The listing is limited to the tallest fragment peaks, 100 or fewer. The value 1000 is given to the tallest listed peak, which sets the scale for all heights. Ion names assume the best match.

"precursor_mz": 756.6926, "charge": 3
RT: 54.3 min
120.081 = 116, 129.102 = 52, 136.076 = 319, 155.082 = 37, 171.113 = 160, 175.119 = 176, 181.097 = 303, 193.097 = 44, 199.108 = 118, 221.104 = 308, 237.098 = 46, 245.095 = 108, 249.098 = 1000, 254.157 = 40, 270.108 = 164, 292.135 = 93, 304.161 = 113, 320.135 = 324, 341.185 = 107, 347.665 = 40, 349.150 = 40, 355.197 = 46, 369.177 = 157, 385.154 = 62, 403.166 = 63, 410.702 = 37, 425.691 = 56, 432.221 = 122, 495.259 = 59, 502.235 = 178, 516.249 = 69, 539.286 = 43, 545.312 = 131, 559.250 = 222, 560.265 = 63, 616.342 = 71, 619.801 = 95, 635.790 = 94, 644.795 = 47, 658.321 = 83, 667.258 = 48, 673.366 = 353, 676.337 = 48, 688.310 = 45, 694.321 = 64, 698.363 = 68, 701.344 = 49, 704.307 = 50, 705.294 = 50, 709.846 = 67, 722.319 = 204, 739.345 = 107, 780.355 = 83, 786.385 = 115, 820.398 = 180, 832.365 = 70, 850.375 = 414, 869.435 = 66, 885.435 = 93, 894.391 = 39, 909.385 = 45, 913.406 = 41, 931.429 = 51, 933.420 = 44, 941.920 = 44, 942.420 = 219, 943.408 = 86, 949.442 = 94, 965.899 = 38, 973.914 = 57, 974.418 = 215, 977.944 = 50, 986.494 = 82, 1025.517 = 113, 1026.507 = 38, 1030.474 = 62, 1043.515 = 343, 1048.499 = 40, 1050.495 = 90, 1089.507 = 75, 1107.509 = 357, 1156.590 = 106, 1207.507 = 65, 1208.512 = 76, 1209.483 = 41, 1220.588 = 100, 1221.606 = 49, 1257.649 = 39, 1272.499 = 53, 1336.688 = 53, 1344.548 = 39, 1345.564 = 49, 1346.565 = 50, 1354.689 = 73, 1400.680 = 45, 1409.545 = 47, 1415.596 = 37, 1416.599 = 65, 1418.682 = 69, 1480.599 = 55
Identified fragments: 175.119 [y1] | 304.161 [y2] | 432.221 [y3] | 545.312 [y4] | 616.342 [y5] | 673.366 [y6] | 820.398 [y7] | 410.702 [y7²⁺] | 949.442 [y8] | 1050.495 [y9] | 1107.509 [y10] | 1220.588 [y11] | 1418.682 [y13] | 709.846 [y13²⁺] | 245.095 [b2] | 403.166 [b4] | 502.235 [b5] | 559.250 [b6] | 722.319 [b7] | 850.375 [b8] | 931.429 [y8-H2O] | 986.494 [y9-CH4SO] | 1043.515 [y10-CH4SO] | 1089.507 [y10-H2O] | 1156.590 [y11-CH4SO] | 1257.649 [y12-CH4SO] | 1354.689 [y13-CH4SO] | 1400.680 [y13-H2O] | 701.344 [y13-NH3²⁺] | 181.097 [b2-CH4SO] | 385.154 [b4-H2O] | 495.259 [b6-CH4SO] | 658.321 [b7-CH4SO] | 704.307 [b7-H2O] | 832.365 [b8-H2O] | 1030.474 [b10-H2O] | 694.321 [a7] | 349.150 [GYQ internal] | 355.197 [PSAV internal] | 136.076 [immonium Y]
Sequence: M(ox)PSAVGYQPTLGTEM(ox)GALQER (99%)
Modified residues: oxidation on M1 and oxidation on M15 | Elemental formula: C95H154N26O34S2 | Calculated mass: 2267.0562 Da | Error: -0.1 ppm | Matched intensity: 47% | Residues whose order the peaks leave open: M1-P2, S3-A4, P9-T10

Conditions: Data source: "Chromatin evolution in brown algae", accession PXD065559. Recorded for this sample: organism: Undaria pinnatifida; medium: Provasoli enriched seawater; extract: acid-extracted histones, in-gel trypsin digest; method: Orbitrap Astral, data-dependent acquisition. The digest was prepared with trypsin. Method used for fragmentation: HCD.